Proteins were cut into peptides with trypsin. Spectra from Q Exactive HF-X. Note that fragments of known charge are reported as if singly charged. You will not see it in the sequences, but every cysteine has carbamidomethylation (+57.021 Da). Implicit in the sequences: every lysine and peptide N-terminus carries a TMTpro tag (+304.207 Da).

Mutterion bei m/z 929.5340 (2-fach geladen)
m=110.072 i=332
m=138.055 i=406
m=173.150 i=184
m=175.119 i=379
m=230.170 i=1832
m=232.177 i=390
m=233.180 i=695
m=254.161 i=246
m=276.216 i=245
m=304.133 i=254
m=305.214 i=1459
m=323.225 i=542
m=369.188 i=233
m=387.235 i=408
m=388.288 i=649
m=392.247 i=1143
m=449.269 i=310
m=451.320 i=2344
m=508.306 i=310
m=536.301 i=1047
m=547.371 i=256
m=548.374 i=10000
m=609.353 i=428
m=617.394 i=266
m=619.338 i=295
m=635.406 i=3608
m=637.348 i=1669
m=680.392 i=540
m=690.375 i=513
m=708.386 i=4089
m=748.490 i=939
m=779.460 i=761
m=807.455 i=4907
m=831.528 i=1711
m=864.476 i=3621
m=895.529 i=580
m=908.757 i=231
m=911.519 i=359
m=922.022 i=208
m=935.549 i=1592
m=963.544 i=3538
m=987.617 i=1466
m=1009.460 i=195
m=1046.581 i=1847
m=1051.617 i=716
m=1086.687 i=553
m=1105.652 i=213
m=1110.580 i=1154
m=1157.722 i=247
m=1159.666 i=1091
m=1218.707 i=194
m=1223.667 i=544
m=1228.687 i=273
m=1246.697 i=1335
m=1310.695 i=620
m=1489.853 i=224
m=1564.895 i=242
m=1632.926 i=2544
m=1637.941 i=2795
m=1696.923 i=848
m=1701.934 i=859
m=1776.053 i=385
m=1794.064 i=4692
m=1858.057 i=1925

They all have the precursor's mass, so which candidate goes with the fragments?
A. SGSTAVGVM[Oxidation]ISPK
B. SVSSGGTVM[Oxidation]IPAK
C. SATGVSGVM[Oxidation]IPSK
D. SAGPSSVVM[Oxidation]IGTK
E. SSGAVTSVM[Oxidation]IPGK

A (SGSTAVGVM[Oxidation]ISPK). b and y ions matched: 17 for A, 2 for B, 11 for C, 2 for D and 5 for E.

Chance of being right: 0.99
Peak annotations: 304.133 [internal GVM[Oxidation]], 305.214 [whole tag], 392.247 [b1], 449.269 [b2], 451.320 [y1], 508.306 [a3], 536.301 [b3], 548.374 [y2], 609.353 [a4], 617.394 [y3-H2O], 619.338 [b4-H2O], 635.406 [y3], 637.348 [b4], 680.392 [a5], 690.375 [b5-H2O], 708.386 [b5], 748.490 [y4], 779.460 [a6], 807.455 [b6], 831.528 [y5-CH4SO], 864.476 [b7], 895.529 [y5], 935.549 [a8], 963.544 [b8], 987.617 [y7-CH4SO], 1046.581 [b9-CH4SO], 1051.617 [y7], 1086.687 [y8-CH4SO], 1110.580 [b9], 1157.722 [y9-CH4SO], 1159.666 [b10-CH4SO], 1223.667 [b10], 1246.697 [b11-CH4SO], 1310.695 [b11], 1858.057 [p]